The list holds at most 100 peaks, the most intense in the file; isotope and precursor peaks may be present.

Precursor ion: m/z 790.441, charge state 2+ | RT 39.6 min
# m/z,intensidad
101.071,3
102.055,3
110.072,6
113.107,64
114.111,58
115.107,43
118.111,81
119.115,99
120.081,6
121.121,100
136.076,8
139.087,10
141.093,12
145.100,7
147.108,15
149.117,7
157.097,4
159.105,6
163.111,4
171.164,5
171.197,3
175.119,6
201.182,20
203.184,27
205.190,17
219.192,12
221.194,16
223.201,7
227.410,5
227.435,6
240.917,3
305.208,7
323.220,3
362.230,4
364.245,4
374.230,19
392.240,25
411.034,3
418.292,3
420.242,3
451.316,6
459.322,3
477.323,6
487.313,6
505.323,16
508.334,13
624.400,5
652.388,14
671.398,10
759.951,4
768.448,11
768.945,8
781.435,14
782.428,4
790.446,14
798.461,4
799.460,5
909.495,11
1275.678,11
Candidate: (itraq8)-SLFEQYGK(itraq8)
Conf.: 0.90
Also possible: none
Modifications: an iTRAQ 8-plex tag on the N-terminus and an iTRAQ 8-plex tag on K8 | Intensity explained: 69% | Measured neutral mass: 1578.867 Da
Peak annotations: [(451.316, "y1+"), (508.334, "y2+"), (671.398, "y3+"), (799.460, "y4+"), (392.240, "b1+"), (505.323, "b2+"), (652.388, "b3+"), (781.435, "b4+"), (909.495, "b5+"), (782.428, "y4-NH3+"), (487.313, "b2-H2O+"), (364.245, "a1+"), (477.323, "a2+"), (624.400, "a3+"), (790.446, "p++"), (101.071, "imm Q"), (102.055, "imm E"), (136.076, "imm Y"), (305.208, "cleaved tag"), (113.107, "reporter"), (114.111, "reporter"), (115.107, "reporter"), (118.111, "reporter"), (119.115, "reporter"), (121.121, "reporter")]

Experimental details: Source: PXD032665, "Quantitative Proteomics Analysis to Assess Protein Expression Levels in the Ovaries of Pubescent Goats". Sample organism: Capra hircus. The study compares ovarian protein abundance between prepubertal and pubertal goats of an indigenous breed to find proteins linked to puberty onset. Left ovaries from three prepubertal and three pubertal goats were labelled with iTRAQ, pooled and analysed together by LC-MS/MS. Sample conditions: strain: Anhui white goat; material: ovary; itraq mix: prepubertal and pubertal ovaries. Digestion: trypsin. Instrument = Q Exactive HF.